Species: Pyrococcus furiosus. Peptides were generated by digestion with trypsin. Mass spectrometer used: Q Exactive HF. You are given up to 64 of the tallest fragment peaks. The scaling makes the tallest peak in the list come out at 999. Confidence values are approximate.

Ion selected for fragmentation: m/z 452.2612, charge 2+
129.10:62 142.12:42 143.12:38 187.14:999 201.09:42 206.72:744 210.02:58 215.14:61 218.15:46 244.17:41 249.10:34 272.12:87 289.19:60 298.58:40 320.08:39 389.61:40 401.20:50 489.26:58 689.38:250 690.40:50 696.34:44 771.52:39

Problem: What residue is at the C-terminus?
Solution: Lysine [K].

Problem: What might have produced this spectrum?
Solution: TISLAEAAK
P(correct): 0.98

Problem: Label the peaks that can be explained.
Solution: 129.10 y1-H2O+, 187.14 a2+, 201.09 int. AE, 215.14 b2+, 218.15 y2+, 272.12 int. AEA, 289.19 y3+, 401.20 y4-NH3+, 489.26 y5+, 689.38 y7+

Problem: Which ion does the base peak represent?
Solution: The annotation at m/z 187.14 is a2+, which stands for the first 2 residues (TI), charge 1+, minus CO.

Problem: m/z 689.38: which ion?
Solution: m/z 689.38, ion y7+, the last 7 residues (SLAEAAK), charge 1+.

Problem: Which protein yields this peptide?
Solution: TIGR01897 family CRISPR-associated protein (PFDSM3638_05650, A0A5C0XPY2), residues 401 to 409; number of other genes with the same peptide: 1.